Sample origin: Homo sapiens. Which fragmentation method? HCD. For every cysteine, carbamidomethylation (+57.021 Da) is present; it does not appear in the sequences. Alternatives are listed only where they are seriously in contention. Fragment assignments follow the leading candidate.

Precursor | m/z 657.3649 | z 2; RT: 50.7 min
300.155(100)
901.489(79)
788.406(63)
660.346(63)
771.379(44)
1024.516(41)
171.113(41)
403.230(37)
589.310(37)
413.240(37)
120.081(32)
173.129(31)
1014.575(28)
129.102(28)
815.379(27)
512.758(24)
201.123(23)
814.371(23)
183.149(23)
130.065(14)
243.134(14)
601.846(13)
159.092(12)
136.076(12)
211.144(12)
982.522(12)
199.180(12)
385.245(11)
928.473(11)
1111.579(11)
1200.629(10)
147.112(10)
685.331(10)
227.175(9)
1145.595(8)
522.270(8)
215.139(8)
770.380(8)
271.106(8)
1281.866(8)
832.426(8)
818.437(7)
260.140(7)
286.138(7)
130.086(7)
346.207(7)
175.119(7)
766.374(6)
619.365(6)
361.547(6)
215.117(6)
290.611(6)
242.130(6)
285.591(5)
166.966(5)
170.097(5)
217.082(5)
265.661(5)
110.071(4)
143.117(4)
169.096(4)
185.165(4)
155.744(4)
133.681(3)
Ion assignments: y1 +K 147.112 | y4 +AGA 346.207 | y5 +G 403.230 | y6 +W 589.310 | y7 +A 660.346 | y8 +Q 788.406 | y9 +L 901.489 | y10 +L 1014.575 | y12 +GE 1200.629 | b2 +LG 171.113 | b3 +E 300.155 | b4 +L 413.240 | y1-H2O 129.102 | y1-NH3 130.086 | y2-NH3 201.123 | y8-NH3 771.379 | a2 143.117 | a4 385.245 | int(LL-CO) 199.180 | int(EL-CO) 215.139 | int(LL) 227.175 | int(EL) 243.134 | imm(W) 159.092
Best candidate: LGELLQAWGAGAK (confidence 99%)
Modified residues: none
Species: Homo sapiens
Precursor neutral mass: 1312.715 Da